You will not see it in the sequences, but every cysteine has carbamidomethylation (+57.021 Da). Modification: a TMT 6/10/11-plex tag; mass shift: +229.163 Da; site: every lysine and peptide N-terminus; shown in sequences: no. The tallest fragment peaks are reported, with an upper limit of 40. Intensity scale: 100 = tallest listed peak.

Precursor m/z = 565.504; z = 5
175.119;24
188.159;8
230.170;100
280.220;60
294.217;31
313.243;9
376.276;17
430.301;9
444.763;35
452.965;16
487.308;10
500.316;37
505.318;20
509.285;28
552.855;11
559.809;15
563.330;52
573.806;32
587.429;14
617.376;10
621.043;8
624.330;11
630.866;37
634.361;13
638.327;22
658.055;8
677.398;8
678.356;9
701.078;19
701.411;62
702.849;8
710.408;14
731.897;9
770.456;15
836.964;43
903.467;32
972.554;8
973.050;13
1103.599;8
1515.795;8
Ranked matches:
1. EKGDEEEEGEEKLEEK, probability 95%
PTMs: only the fixed ones | Monoisotopic mass: 2822.4845 Da | Explained intensity: 36% | From protein: Calnexin (CANX, A0A8D1J1Y8) | Taxon: Sus scrofa | Order not shown by the fragments: E1-D4, G9-E10, K12-L13
Peak annotations:
* 230.170 = cleaved tag
* 444.763 = b4++
* 573.806 = b6++
* 509.285 = b5++
* 638.327 = b7++
* 505.318 = y2
* 376.276 = y1
* 710.408 = y8++
* 634.361 = y3
* 552.855 = y5++
* 487.308 = y2-H2O
* 617.376 = y6++
* 702.849 = b8++

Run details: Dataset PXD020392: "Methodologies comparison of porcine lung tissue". Organism(s): Sus scrofa domesticus. Experimental condition: material: lung tissue; tmt mix: control and hydrogen sulfide inhalation lung samples; fraction: fraction 4. Digestion of the proteins employed trypsin. Instrument: Orbitrap Fusion Lumos; fragmentation: HCD.